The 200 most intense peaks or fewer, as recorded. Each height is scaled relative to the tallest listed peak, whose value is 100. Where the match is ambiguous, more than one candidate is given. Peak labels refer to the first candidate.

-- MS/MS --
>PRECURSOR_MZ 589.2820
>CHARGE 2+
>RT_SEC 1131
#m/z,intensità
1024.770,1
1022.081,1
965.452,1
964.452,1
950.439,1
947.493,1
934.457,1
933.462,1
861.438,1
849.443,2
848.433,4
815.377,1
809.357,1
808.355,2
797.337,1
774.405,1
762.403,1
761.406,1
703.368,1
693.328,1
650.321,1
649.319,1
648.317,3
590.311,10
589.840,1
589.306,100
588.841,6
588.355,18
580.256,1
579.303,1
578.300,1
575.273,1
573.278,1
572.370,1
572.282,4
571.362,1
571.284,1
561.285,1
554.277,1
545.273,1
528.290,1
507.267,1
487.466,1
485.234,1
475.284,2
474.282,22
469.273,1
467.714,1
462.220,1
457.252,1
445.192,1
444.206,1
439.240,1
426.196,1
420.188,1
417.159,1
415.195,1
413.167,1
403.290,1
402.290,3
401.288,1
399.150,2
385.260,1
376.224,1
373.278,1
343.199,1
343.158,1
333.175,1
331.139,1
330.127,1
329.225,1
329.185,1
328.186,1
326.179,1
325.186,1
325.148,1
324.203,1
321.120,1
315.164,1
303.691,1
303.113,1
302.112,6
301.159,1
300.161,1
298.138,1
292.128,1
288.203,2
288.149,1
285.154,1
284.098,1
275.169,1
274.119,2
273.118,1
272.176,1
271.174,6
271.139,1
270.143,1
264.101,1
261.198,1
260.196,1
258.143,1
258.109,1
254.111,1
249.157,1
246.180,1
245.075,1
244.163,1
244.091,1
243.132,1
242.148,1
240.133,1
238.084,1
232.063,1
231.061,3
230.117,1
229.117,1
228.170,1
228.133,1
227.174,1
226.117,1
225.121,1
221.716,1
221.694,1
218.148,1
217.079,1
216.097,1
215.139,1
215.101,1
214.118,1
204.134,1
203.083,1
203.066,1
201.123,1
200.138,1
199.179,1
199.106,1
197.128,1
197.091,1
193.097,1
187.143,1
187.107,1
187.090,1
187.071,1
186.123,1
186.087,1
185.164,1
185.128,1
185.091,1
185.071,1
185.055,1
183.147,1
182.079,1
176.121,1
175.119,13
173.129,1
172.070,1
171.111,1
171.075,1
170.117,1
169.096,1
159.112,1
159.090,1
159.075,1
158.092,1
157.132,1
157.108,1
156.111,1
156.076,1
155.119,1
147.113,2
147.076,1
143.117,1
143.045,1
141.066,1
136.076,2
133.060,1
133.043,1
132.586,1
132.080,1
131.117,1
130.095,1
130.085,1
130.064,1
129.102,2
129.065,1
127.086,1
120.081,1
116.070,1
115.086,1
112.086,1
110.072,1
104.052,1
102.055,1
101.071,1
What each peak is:
mz,ion
102.055,immonium E
129.102,y1-H2O
130.085,y1-NH3
147.113,y1
186.123,y2-H2O
187.107,y2-NH3
203.066,a2
204.134,y2
231.061,b2
232.063,b2 iso1
315.164,y3-H2O
330.127,b3
333.175,y3
399.150,b4-H2O
417.159,b4
444.206,y4-H2O
445.192,y4-NH3
462.220,y4
561.285,y5
648.317,y6
649.319,y6 iso1
650.321,y6 iso2
761.406,y7
762.403,y7 iso1
848.433,y8
849.443,y8 iso1
947.493,y9
Best candidate: DDVSISVEEGK, almost certain, 99%
Modifications: none
Precursor mass error: -1.3 ppm
Matched intensity: 11%
Cleavages seen: 9 of 10
Species: Homo sapiens

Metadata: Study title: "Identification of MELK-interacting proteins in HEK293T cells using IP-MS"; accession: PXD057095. Sample from Homo sapiens. Sample conditions: strain: HEK293T; material: cell lysate; extract: anti-FLAG immunoprecipitate, 3×FLAG peptide eluate; time: 48 h after transfection. Enzyme used for proteolysis: trypsin. The instrument in this experiment was Q Exactive HF; ions were fragmented by HCD.